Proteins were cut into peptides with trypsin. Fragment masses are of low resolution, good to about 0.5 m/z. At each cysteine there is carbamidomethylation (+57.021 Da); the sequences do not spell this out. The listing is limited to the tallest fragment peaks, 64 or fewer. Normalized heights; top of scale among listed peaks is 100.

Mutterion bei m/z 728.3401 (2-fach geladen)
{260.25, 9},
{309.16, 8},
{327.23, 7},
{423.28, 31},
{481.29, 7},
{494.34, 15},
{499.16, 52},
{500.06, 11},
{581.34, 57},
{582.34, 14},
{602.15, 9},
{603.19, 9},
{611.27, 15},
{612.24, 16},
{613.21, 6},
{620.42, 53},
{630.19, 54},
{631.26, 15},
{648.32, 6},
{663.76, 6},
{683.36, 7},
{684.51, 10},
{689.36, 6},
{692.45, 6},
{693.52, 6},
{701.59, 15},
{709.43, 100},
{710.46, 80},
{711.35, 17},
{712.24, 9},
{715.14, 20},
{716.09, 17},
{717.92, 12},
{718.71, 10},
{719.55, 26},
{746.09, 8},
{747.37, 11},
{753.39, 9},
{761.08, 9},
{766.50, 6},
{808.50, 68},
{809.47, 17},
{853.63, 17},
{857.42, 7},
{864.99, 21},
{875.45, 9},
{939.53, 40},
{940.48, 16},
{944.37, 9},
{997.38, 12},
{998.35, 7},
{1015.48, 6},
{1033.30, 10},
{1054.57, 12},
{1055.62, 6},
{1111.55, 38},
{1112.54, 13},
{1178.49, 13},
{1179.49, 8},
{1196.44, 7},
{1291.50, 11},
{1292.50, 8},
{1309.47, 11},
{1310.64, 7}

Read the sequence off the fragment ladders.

Neutral mass 1454.666 Da (precursor m/z 728.3401, 2+).

y ladder, read from the C-terminal end, beginning with water plus a proton (19.018):
y2 260.25: +241.23 = tentatively K/Q + L/I, order unknown
y3 423.28: +163.03 = Y
y4 494.34: +71.06 = A
y5 581.34: +87.00 = S
y6 709.43: +128.09 = K/Q
y7 808.50: +99.07 = V
y8 939.53: +131.03 = M
y9 1054.57: +115.04 = D
y10 1111.55: +56.98 = G
From: last y ion; to: whole peptide (MH+); difference: 344.12 = residues left unassigned

From a start of one proton (1.007), the b ions read from the N-terminal end:
b 648.32: +647.31 = residues left unassigned
b 747.37: +99.05 = V
b 875.45: +128.08 = K/Q
b 1196.44: +320.99 = residues left unassigned
b 1309.47: +113.03 = L/I
From the last b ion to the whole peptide (MH+, less water): 128.19 = K/Q

What the steps support is [gap 344.12]GDMV(K/Q)SAYL(K/Q); they leave the rest open. L = Leu or Ile.

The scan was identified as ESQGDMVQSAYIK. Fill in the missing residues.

The gap of 344.12 is ESQ, calculated 344.133.
Total: 1454.671 Da calculated, 1454.666 Da from the precursor.

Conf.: 99%
Identified fragments:
- y2, 260.25
- b3-H2O, 327.23
- y3, 423.28
- y4, 494.34
- b5-H2O, 499.16
- b5-H2O isotope, 500.06
- y5, 581.34
- y5 isotope, 582.34
- y11(2+), 620.42
- b6-H2O, 630.19
- b6, 648.32
- y12(2+), 663.76
- y6-NH3, 692.45
- y6, 709.43
- parent-H2O(2+), 719.55
- b7, 747.37
- y7, 808.50
- y7 isotope, 809.47
- b8-H2O, 857.42
- b8, 875.45
- y8, 939.53
- y8 isotope, 940.48
- b9-H2O, 944.37
- b10-H2O, 1015.48
- y9, 1054.57
- y9 isotope, 1055.62
- y10, 1111.55
- y10 isotope, 1112.54
- b11-H2O, 1178.49
- b11, 1196.44
- b12-H2O, 1291.50
- b12, 1309.47
- b12 isotope, 1310.64